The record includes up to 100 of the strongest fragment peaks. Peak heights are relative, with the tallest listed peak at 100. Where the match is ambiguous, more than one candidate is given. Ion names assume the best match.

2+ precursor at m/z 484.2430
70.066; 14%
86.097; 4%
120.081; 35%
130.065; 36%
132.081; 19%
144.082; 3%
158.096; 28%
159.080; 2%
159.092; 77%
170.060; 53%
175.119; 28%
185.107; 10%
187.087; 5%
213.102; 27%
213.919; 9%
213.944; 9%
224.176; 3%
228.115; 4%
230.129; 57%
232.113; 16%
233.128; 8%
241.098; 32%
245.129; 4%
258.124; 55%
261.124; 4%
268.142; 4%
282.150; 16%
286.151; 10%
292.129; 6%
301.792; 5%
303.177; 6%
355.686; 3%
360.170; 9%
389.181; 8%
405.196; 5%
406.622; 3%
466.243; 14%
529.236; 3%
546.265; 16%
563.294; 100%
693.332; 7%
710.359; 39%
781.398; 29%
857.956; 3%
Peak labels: 70.066 -> imm. P; 120.081 -> imm. F; 159.092 -> imm. W; 175.119 -> y(1); 230.129 -> a(2); 233.128 -> PY-CO internal; 245.129 -> FP internal; 258.124 -> b(2); 261.124 -> PY internal; 282.150 -> y(4)²⁺; 286.151 -> y(2)-NH3; 292.129 -> YQ internal; 303.177 -> y(2); 355.686 -> y(5)²⁺; 389.181 -> PYQ internal; 405.196 -> b(3); 466.243 -> y(3); 546.265 -> y(4)-NH3; 563.294 -> y(4); 693.332 -> y(5)-NH3; 710.359 -> y(5); 781.398 -> y(6)
ID: WAFPYQR
P(correct): 0.99
PTMs: none | Formula: C48H62N12O10 | Calculated mass: 966.4712 Da | Precursor error: +0.3 ppm | Matched intensity: 65% | Backbone bonds with an ion: 6 of 6 | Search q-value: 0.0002 | Protein: Cyclic nucleotide-gated channel beta-1 (Cngb1, E1AZ71) | Protein positions: 754-760 | Stretches of unproven order: none

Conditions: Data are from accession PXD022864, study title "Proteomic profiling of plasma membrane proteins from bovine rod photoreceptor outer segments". Organisms in this study: Bos taurus and Mus musculus. Sample details: material: retina serial section; section number: 1. Digest: trypsin. Fragmentation: HCD; instrument: Q Exactive HF.